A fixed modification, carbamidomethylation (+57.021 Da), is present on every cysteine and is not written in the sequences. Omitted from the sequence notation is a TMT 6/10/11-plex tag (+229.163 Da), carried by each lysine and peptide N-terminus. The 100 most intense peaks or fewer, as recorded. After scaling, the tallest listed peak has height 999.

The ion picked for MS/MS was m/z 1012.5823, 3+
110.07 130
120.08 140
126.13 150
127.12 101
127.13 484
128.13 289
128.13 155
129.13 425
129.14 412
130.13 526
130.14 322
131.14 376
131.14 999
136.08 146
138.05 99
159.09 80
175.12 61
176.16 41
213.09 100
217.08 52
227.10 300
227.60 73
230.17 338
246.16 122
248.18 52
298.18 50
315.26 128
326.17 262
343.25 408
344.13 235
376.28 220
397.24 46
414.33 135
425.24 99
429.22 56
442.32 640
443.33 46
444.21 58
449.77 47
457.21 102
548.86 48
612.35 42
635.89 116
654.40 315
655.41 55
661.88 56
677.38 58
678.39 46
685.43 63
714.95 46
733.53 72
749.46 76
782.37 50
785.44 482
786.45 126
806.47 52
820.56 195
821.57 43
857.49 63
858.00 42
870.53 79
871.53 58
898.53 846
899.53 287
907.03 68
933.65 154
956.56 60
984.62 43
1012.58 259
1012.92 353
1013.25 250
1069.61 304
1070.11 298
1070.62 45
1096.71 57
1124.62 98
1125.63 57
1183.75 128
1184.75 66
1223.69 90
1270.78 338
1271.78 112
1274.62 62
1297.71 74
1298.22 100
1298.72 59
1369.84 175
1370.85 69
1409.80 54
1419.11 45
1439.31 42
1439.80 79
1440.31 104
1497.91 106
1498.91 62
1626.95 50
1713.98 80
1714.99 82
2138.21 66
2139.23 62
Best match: LVPDMIPEVVSEQVSSYLSKK 0.99
Formula: C129[13C]12H234N27[15N]3O40S; Monoisotopic mass: 3034.7233 Da; Precursor neutral mass: 3034.725 Da; Order taken from the database: P3-D4, P7-E8
Peaks accounted for: {"126.13": "reporter", "127.12": "reporter", "127.13": "reporter", "128.13": "reporter", "128.13": "reporter", "129.13": "reporter", "129.14": "reporter", "130.13": "reporter", "130.14": "reporter", "131.14": "reporter", "131.14": "reporter", "136.08": "imm Y", "213.09": "int. PD", "217.08": "int. SE", "227.10": "int. PE", "230.17": "intact tag", "315.26": "a1", "326.17": "int. PEV", "343.25": "b1", "344.13": "int. PDM", "376.28": "y1", "414.33": "a2", "425.24": "int. PEVV", "442.32": "b2", "443.33": "b2 isotope", "444.21": "int. VSEQ", "457.21": "int. PDMI", "548.86": "y5(2+)", "635.89": "y7(2+)", "654.40": "b4", "655.41": "b4 isotope", "685.43": "y8(2+)", "733.53": "y2", "749.46": "y9(2+)", "785.44": "b5", "786.45": "b5 isotope", "820.56": "y3", "821.57": "y3 isotope", "857.49": "y11(2+)", "858.00": "y11(2+) isotope", "870.53": "a6", "871.53": "a6 isotope", "898.53": "b6", "899.53": "b6 isotope", "907.03": "y12(2+)", "933.65": "y4", "956.56": "y13(2+)", "1012.58": "precursor(3+)", "1012.92": "precursor(3+) isotope", "1013.25": "precursor(3+) 2nd isotope", "1069.61": "y15(2+)", "1070.11": "y15(2+) isotope", "1070.62": "y15(2+) 2nd isotope", "1096.71": "y5", "1124.62": "b8", "1125.63": "b8 isotope", "1183.75": "y6", "1184.75": "y6 isotope", "1223.69": "b9", "1270.78": "y7", "1271.78": "y7 isotope", "1297.71": "y19(2+)", "1298.22": "y19(2+) isotope", "1298.72": "y19(2+) 2nd isotope", "1369.84": "y8", "1370.85": "y8 isotope", "1409.80": "b11", "1497.91": "y9", "1498.91": "y9 isotope", "1626.95": "y10", "1713.98": "y11", "1714.99": "y11 isotope", "2138.21": "y15"}

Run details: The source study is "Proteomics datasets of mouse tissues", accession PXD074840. Sample organism: Mus musculus. Recorded for this sample: strain: C57BL/6N; sex: male and female mixed in TMT set. Protein digestion was performed with trypsin. The instrument was Orbitrap Exploris 240, and the fragmentation method was HCD.